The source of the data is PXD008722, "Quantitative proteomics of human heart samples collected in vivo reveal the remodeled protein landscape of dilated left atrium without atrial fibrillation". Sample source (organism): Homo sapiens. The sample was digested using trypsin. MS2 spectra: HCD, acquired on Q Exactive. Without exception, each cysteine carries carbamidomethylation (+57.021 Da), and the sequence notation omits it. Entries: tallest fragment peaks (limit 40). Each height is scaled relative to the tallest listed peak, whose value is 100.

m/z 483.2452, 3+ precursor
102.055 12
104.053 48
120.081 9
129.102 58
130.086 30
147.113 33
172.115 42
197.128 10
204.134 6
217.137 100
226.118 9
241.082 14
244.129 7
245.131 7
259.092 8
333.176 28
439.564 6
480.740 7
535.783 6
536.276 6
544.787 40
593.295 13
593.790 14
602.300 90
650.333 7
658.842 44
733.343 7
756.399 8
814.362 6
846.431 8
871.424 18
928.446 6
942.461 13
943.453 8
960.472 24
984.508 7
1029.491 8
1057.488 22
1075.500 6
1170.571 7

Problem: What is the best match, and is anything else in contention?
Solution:
1) MIDKNLREDGEK (confident)

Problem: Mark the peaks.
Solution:
* 102.055 = E immonium
* 104.053 = M immonium
* 129.102 = y1-H2O
* 130.086 = y1-NH3
* 147.113 = y1
* 217.137 = a2
* 244.129 = DK internal
* 245.131 = b2
* 333.176 = y3
* 439.564 = y11+++
* 480.740 = y8++
* 535.783 = y9-H2O++
* 536.276 = y9-NH3++
* 544.787 = y9++
* 593.295 = y10-H2O++
* 593.790 = y10-NH3++
* 602.300 = b5
* 650.333 = y11-NH3++
* 658.842 = y11++
* 733.343 = y6
* 846.431 = y7
* 942.461 = y8-H2O
* 943.453 = y8-NH3
* 960.472 = y8